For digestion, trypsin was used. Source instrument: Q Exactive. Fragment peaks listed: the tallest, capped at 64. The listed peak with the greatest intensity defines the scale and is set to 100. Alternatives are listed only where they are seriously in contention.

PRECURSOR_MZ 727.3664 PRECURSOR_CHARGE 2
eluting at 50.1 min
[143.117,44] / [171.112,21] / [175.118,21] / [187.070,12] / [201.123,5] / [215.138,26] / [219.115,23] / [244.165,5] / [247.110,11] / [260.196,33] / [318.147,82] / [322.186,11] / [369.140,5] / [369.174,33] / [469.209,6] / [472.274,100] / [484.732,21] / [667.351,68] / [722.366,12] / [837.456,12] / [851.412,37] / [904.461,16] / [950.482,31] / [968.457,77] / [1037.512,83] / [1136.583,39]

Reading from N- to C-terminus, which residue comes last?
Lysine, i.e. K.

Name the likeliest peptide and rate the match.
GLM(ox)VSVESYPN(deam)LK (firm)

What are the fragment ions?
y4+ = 472.274; y9+ = 1037.512; b3+ = 318.147; a2+ = 143.117; y10+ = 1136.583; y7+ = 851.412; y2+ = 260.196; y8+ = 950.482; internal M(ox)V-CO = 219.115; b2+ = 171.112; y6+ = 722.366; internal M(ox)V = 247.110

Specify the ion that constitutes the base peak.
m/z: 472.274 | Ion: y4+ | Description: the last 4 residues (PNLK), charge 1+

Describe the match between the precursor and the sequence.
Since the calculated m/z is 727.3658, the error works out to +0.8 ppm.

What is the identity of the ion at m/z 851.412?
Peak at m/z 851.412, assigned y7+: the last 7 residues (ESYPNLK), charge 1+.